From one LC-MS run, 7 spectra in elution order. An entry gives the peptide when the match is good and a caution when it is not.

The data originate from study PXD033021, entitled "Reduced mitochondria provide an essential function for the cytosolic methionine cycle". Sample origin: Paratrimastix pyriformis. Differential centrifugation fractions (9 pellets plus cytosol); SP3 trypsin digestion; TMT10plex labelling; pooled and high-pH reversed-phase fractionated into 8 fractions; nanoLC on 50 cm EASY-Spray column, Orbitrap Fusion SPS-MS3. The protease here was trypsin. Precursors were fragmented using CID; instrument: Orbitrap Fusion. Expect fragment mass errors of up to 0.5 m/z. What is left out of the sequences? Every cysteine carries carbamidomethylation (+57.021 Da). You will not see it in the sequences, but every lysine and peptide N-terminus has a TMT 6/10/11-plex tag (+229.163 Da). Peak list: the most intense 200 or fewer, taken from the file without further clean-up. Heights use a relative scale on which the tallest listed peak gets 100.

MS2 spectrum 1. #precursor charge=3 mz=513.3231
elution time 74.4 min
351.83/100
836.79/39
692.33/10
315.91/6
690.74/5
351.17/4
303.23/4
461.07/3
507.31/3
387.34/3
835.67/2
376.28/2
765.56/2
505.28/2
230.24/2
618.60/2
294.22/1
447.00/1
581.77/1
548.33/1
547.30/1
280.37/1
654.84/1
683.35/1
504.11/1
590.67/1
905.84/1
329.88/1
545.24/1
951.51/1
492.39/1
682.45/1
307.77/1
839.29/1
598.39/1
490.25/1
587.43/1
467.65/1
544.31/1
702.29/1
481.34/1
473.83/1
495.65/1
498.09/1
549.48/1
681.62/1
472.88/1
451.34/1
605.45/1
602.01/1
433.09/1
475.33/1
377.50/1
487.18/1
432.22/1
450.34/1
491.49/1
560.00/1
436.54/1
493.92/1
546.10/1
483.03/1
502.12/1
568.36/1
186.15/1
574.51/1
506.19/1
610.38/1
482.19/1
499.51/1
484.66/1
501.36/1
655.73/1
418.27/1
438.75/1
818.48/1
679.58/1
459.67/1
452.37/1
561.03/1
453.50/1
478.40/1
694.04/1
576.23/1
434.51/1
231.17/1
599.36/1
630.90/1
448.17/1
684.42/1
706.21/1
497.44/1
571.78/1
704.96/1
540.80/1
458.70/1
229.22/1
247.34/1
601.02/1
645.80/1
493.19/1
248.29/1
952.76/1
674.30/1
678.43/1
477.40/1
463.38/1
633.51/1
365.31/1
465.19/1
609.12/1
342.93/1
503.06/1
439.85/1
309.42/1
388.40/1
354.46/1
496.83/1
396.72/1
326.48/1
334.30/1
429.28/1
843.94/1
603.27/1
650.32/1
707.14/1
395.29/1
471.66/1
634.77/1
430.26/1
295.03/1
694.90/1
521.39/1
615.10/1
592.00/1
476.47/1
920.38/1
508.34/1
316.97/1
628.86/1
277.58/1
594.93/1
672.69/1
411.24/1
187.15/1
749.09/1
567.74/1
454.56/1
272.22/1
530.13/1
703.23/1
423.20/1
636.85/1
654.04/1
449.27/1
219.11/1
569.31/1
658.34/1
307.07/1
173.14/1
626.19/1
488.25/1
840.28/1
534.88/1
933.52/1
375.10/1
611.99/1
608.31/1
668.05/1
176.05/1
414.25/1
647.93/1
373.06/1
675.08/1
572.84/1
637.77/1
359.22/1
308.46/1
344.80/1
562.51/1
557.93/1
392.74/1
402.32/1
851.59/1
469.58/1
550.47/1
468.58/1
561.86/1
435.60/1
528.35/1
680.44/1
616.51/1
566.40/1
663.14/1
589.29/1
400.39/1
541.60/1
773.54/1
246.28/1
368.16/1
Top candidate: KN(deam)AFIEK
P(correct): 98%
Explained peaks: 351.83 b2^2, 836.79 y5, 461.07 b4^2, 387.34 b3^2, 376.28 y1

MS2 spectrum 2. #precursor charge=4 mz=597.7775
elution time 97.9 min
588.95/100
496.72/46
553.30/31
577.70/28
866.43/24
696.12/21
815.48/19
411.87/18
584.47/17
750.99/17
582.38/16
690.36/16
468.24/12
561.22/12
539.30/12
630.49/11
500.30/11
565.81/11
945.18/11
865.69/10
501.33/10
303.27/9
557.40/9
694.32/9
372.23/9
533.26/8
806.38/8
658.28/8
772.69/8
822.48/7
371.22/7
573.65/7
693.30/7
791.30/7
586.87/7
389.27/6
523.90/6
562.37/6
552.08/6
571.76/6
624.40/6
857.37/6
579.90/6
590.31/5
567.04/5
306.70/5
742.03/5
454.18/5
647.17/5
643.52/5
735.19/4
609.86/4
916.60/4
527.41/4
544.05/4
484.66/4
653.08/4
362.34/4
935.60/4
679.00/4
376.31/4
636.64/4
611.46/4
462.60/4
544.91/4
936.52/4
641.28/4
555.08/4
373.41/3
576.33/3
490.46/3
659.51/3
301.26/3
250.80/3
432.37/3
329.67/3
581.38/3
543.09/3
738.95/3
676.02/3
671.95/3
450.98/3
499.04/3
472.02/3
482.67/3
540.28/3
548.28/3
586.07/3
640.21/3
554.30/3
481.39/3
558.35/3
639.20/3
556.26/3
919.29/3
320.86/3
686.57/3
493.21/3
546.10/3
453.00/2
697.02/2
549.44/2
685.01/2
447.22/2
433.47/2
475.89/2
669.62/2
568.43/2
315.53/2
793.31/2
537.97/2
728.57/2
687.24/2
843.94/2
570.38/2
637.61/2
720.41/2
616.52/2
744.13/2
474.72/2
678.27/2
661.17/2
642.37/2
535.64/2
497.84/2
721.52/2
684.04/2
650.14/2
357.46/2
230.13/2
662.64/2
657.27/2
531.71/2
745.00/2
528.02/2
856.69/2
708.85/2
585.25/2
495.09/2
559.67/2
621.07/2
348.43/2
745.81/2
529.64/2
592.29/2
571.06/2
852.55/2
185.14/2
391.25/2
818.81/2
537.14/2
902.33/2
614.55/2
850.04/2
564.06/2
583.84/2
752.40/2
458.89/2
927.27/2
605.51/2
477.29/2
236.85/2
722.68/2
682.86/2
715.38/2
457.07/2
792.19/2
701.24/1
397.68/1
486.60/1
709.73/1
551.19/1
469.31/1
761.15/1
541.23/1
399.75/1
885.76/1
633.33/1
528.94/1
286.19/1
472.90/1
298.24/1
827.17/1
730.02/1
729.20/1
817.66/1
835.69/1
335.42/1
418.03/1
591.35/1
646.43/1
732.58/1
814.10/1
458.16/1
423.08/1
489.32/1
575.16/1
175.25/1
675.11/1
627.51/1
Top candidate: unidentified

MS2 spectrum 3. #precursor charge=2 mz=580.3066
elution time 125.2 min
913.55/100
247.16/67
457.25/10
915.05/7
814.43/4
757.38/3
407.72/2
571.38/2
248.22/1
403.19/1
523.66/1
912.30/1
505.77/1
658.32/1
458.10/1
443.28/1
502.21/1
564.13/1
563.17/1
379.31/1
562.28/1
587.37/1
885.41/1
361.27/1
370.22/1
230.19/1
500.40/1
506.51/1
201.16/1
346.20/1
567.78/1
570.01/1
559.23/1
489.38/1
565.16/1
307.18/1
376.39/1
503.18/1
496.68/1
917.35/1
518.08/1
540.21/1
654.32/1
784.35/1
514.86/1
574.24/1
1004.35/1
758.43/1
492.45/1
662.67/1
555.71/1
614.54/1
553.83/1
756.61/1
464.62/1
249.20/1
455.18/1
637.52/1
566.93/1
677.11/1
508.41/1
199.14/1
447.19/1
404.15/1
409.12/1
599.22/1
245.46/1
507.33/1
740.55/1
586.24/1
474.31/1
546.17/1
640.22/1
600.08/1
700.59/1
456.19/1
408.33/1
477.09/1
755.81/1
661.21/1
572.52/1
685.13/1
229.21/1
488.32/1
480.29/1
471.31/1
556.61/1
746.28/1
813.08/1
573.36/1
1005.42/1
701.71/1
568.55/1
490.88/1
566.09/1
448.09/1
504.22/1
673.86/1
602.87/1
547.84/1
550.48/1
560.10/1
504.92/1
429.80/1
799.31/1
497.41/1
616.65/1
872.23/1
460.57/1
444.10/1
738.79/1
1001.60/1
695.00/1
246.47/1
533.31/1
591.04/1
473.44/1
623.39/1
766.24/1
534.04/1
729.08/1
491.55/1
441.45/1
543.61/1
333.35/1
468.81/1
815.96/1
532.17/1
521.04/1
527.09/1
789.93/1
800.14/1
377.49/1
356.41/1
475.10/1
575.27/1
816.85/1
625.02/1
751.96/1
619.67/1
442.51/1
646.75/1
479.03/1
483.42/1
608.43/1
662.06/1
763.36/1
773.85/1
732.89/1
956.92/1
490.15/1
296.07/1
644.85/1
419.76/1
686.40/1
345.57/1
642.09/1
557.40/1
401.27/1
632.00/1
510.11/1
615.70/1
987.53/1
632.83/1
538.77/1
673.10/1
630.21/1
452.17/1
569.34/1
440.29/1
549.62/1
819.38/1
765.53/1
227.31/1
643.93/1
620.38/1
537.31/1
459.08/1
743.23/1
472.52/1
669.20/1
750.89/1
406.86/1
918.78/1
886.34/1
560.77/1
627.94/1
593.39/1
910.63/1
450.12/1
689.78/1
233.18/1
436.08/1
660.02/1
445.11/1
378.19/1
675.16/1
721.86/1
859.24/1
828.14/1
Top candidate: MPEAVGVPM
P(correct): 90%
Explained peaks: 913.55 b7, 247.16 y2, 457.25 b7^2, 814.43 b6, 757.38 b5, 758.43 b5+i

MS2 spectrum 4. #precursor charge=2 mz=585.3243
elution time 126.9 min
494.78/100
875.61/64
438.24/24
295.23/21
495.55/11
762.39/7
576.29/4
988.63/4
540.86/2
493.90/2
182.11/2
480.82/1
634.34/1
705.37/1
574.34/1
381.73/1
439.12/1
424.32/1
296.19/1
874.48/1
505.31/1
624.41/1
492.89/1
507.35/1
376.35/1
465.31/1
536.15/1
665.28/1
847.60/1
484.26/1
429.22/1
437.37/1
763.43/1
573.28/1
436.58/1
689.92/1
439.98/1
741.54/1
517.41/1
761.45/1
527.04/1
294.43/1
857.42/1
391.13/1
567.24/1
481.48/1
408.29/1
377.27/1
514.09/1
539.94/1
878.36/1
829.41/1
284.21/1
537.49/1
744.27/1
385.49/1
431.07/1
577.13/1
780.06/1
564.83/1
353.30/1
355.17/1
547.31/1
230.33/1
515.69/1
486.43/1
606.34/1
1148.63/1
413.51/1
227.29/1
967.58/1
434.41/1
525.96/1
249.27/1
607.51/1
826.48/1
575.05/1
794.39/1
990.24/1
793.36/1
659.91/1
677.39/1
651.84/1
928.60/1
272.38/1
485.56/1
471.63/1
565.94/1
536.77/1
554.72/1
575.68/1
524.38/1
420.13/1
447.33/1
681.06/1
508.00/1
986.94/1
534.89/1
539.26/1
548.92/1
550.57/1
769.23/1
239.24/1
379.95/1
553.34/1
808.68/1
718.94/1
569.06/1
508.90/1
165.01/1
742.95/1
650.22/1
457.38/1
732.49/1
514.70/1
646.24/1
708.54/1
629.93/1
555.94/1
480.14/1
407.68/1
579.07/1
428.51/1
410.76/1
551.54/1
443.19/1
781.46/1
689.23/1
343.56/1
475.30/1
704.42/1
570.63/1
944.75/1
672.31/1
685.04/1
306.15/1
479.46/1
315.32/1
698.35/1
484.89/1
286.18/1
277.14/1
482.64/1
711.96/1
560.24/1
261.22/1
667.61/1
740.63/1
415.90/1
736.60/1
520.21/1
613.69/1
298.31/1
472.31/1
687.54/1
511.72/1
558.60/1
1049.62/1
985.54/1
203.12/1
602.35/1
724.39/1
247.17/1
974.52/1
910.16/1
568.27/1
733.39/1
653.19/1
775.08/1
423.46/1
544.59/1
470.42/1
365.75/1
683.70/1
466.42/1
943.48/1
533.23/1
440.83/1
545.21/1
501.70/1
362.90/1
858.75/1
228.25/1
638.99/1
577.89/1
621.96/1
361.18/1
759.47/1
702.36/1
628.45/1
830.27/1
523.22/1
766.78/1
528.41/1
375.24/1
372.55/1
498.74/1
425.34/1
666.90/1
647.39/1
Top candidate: FQEAGIIY
P(correct): 99%
Explained peaks: 875.61 b6, 295.23 y2, 762.39 b5, 576.29 precursor-18^2, 988.63 b7, 763.43 b5+i

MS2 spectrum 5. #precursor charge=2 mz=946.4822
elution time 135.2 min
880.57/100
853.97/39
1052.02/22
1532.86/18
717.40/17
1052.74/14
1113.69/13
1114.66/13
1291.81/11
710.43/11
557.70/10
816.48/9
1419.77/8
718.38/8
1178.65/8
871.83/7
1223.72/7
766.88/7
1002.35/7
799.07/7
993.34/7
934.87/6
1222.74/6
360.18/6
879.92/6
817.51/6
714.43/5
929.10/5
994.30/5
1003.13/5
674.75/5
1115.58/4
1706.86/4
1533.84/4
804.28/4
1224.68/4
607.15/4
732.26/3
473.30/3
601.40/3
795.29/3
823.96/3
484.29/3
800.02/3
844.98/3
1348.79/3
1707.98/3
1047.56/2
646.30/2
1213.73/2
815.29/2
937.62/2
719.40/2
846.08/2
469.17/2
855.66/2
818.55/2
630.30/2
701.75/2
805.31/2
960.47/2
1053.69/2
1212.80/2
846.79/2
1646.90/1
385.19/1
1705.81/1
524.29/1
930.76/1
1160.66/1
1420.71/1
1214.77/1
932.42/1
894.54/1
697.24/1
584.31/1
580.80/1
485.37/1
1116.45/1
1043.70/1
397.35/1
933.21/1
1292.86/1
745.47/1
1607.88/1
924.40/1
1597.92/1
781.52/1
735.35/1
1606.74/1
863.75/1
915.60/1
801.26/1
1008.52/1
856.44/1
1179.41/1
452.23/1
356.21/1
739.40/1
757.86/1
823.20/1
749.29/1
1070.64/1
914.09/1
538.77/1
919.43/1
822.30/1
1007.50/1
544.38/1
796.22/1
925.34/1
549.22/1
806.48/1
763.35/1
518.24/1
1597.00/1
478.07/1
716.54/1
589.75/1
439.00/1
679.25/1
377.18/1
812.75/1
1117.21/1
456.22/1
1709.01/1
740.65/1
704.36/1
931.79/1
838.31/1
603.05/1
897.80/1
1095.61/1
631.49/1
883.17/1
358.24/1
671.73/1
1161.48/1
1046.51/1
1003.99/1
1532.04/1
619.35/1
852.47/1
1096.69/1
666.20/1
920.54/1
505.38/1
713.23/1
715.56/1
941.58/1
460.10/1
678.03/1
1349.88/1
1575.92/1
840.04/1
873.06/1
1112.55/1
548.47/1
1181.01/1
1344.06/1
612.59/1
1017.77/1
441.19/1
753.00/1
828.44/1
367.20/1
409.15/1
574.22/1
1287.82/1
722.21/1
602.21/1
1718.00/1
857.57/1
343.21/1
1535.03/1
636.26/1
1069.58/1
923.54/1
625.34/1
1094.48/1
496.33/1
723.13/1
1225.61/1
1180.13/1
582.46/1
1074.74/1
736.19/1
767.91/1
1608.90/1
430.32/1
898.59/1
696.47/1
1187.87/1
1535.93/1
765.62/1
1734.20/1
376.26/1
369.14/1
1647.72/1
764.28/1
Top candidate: GACTLNNSMLGAININ
P(correct): 90%
Explained peaks: 1532.86 b13, 1291.81 b10, 1419.77 b12, 1178.65 b9, 360.18 y3, 1533.84 b13+i, 473.30 y4, 1348.79 b11, 1047.56 b8, 937.62 precursor-18^2, 1420.71 b12+i, 1292.86 b10+i, 1349.88 b11+i

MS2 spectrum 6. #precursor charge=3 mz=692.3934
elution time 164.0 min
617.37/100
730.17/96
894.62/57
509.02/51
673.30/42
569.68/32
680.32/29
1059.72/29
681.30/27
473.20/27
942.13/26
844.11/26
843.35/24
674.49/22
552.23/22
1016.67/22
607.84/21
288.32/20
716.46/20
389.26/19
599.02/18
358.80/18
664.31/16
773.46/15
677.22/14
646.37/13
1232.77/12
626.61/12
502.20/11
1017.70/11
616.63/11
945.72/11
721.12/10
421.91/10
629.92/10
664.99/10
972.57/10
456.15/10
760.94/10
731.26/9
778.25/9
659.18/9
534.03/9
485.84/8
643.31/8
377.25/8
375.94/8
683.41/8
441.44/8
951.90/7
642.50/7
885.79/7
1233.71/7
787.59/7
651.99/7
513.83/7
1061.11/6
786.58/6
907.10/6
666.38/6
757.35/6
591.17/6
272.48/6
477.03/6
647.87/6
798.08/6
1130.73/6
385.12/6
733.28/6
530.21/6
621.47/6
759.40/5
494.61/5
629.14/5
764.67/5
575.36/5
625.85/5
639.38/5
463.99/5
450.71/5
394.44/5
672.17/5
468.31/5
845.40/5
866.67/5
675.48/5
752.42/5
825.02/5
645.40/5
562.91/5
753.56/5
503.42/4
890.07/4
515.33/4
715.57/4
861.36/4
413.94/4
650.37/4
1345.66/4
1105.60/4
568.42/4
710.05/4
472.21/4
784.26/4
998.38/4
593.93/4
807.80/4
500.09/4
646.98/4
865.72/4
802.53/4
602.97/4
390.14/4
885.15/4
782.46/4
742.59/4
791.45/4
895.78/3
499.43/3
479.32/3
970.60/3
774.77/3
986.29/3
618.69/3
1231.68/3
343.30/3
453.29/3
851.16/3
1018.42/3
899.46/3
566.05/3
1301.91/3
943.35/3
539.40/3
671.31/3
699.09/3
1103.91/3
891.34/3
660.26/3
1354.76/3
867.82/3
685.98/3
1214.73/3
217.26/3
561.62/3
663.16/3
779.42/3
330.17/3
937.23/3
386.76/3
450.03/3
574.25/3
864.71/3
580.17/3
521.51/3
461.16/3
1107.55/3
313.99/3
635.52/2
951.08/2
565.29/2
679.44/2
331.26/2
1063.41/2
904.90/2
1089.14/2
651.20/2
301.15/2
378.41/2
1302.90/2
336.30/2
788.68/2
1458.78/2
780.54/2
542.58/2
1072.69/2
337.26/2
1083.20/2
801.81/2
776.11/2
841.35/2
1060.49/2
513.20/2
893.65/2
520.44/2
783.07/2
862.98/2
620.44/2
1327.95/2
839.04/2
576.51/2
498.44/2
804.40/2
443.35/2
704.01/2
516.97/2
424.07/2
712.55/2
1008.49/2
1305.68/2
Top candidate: LILM(ox)GN(deam)GASELIDLTIR
P(correct): 95%
Explained peaks: 617.37 y5, 730.17 b12^2, 894.62 b15^2, 509.02 b8^2, 673.30 b11^2, 569.68 b3, 680.32 y13^2, 1059.72 y9, 942.13 b16-18^2, 844.11 b14^2, 843.35 y7, 552.23 b9^2, 1016.67 b8, 607.84 b10-18^2, 288.32 y2, 716.46 b4, 389.26 y3, 664.31 b11-18^2, 773.46 b5, 1232.77 b10, 502.20 y4, 1017.70 b8+i, 945.72 b7, 721.12 b12-18^2, 972.57 y8, 1233.71 b10+i, 1130.73 y10, 1345.66 b11, 390.14 y3+i, 343.30 b1, 1458.78 b12

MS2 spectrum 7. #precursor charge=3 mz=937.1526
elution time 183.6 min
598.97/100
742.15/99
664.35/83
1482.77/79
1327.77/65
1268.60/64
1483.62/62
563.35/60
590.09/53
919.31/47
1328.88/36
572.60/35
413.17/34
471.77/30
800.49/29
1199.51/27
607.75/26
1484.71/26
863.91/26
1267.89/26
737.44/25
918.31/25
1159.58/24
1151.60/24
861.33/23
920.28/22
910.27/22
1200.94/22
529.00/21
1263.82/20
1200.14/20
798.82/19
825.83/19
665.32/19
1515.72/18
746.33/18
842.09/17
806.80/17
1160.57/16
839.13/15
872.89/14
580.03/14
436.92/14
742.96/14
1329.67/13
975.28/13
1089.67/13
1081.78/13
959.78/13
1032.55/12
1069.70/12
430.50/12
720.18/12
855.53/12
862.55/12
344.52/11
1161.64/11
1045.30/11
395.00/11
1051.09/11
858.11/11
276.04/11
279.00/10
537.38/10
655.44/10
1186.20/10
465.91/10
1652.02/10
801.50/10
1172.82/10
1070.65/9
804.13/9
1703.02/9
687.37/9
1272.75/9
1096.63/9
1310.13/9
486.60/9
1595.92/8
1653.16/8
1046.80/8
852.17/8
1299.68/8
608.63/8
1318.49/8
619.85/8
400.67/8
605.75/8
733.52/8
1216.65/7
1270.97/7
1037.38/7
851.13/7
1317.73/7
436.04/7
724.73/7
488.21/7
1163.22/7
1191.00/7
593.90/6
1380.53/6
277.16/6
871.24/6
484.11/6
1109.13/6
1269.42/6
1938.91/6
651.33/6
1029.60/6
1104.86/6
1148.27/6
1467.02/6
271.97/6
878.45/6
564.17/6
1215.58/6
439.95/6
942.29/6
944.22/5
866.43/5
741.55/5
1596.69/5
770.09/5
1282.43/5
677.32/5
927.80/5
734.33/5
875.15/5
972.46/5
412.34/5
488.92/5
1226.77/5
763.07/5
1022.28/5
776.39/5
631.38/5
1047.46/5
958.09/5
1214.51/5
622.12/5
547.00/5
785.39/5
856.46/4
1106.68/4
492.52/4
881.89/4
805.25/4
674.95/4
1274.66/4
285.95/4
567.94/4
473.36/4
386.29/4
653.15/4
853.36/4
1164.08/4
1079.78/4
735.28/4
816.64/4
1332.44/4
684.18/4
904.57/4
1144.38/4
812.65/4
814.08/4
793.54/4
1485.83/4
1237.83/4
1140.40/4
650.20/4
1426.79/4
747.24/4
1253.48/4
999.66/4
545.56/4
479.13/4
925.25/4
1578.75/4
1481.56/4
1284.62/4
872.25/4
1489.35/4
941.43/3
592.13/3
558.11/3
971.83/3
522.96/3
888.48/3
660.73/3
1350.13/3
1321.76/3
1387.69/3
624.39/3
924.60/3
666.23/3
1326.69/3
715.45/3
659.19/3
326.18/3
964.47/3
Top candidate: TVQELAANSAIPIINALDDFAHPC
P(correct): 99%
Explained peaks: 742.15 y13^2, 664.35 b11^2, 1482.77 y13, 1327.77 b11, 1483.62 y13+i, 1328.88 b11+i, 572.60 b9^2, 413.17 y3, 800.49 b5, 1199.51 b21^2, 1267.89 b22^2, 1159.58 y10, 861.33 y7, 529.00 b8^2, 798.82 y14^2, 746.33 y6, 1160.57 y10+i, 975.28 b17^2, 1032.55 b18^2, 276.04 y2, 801.50 b5+i, 687.37 b4, 1595.92 y14, 1938.91 y18, 412.34 b2-18, 631.38 y5, 747.24 y6+i, 924.60 b7-18